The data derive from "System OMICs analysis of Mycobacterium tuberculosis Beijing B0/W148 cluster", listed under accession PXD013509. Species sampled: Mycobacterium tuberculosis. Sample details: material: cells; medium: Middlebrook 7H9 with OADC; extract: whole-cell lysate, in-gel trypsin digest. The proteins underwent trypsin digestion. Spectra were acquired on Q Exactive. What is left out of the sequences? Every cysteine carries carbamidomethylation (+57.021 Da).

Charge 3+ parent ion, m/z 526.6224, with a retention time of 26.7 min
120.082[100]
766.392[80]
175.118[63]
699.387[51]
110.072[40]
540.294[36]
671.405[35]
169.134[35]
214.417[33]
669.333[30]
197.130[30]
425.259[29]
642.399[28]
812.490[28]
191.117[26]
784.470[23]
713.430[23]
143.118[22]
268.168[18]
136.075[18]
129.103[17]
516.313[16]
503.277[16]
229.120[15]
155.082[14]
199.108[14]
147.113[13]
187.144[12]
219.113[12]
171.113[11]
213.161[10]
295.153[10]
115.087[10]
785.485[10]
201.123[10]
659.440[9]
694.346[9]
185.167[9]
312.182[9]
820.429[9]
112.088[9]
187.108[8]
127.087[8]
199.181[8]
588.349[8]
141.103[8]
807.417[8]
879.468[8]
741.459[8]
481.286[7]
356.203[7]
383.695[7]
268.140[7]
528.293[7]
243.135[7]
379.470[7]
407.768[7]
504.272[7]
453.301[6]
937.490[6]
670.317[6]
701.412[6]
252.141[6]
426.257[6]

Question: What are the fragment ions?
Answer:
| m/z | ion |
|---|---|
| 175.118 | y1 |
| 312.182 | y2 |
| 425.259 | y3 |
| 540.294 | y4 |
| 669.333 | y5 |
| 766.392 | y6 |
| 383.695 | y6(2+) |
| 879.468 | y7 |
| 219.113 | b2 |
| 503.277 | b4 |
| 252.141 | b4(2+) |
| 699.387 | b6 |
| 812.490 | b7 |
| 295.153 | y2-NH3 |
| 243.135 | b4-H2O(2+) |
| 191.117 | a2 |
| 671.405 | a6 |
| 169.134 | internal PV-CO |
| 185.167 | internal VL-CO |
| 197.130 | internal PV |
| 201.123 | internal DI-CO |
| 213.161 | internal VL |
| 229.120 | internal DI |
| 356.203 | internal AQR |
| 481.286 | internal QRPV |
| 110.072 | immonium H |
| 112.088 | immonium R-NH3 |
| 120.082 | immonium F |

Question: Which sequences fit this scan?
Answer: FAQRPVLPEDIHR
P(correct): 99%

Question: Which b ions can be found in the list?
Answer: b2, b4, b6 and b7.

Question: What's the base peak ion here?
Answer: It is immonium F at m/z 120.082: the immonium ion of phenylalanine.

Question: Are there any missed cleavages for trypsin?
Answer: Missed cleavages: none.

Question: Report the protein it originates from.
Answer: Holo-[acyl-carrier-protein] synthase (acpS, P9WQD3), residues 69 to 81.